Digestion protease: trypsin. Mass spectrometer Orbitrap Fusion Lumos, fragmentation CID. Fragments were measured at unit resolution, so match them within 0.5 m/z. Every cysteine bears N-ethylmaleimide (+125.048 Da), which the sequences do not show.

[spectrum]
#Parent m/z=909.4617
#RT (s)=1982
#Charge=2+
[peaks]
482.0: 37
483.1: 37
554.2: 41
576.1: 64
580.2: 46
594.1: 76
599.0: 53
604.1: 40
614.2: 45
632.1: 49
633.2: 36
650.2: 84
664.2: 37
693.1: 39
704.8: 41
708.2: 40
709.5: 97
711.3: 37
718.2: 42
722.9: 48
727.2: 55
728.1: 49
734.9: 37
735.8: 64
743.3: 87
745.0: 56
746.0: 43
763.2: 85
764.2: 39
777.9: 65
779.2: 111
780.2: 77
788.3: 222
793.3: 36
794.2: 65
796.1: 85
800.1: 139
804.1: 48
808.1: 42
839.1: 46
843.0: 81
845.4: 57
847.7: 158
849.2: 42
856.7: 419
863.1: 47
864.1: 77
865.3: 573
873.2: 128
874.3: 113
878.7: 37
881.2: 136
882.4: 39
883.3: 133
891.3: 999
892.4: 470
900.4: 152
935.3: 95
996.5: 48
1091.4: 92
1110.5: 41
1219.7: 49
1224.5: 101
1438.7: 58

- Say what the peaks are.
  y5 (599.0), y6 +Q (727.2), y8 +GV (883.3), y9 +L (996.5), y10 +N (1110.5), y11 +N (1224.5), y14^2 +HTI (788.3), b5 (594.1), b6 +N (708.2), b8 +NL (935.3), b10 +GV (1091.4), b13^2 +QHE (743.3), b15^2 +NL (856.7), y8-18 (865.3), b5-18 (576.1), a7 (794.2), parent-18^2 (900.4)

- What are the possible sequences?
  LEHTINNLGVQHENLS
Probability: 99%
Close rivals: n/a